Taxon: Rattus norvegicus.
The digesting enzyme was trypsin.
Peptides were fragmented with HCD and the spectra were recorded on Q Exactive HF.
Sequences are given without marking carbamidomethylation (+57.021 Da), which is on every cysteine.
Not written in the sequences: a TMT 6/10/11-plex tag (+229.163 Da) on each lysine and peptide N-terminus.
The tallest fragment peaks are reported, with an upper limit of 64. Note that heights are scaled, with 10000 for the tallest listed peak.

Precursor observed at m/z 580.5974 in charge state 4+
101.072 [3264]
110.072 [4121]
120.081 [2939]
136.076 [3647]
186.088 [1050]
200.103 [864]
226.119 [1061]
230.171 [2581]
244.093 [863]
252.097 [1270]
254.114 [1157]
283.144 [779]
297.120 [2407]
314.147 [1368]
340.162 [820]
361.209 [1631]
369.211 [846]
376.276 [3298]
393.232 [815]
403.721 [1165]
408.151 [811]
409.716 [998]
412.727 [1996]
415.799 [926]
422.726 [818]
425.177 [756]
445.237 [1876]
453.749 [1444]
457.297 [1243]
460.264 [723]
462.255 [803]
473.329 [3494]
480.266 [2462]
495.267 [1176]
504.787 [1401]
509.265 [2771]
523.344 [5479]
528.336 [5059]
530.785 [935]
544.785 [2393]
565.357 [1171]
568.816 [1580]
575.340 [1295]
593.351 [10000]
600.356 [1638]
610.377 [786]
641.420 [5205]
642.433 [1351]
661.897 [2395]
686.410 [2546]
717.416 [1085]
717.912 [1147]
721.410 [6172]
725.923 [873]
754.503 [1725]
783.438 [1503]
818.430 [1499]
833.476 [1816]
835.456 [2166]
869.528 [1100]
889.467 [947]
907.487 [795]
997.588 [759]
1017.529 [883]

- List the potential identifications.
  {"VQALLDQYNSQKPK": "99%"}

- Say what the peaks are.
  m/z 523.344: y(5)^2
m/z 641.420: b(4)
m/z 528.336: b(3)
m/z 136.076: imm. Y
m/z 473.329: y(2)
m/z 376.276: y(1)
m/z 101.072: imm. Q
m/z 230.171: whole tag
m/z 661.897: y(7)^2
m/z 754.503: b(5)
m/z 783.438: y(9)^2
m/z 457.297: b(2)
m/z 717.912: y(8)-NH3^2 iso1
m/z 869.528: b(6)
m/z 717.416: y(8)-NH3^2
m/z 415.799: y(3)^2
m/z 725.923: y(8)^2
m/z 997.588: b(7)

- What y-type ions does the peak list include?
  y1, y2, y3, y5, y7, y8 and y9.

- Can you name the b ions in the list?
  b2, b3, b4, b5, b6 and b7.

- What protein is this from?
  Catalase (Cat, P04762), residues 493 to 506.

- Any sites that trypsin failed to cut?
  The peptide contains none.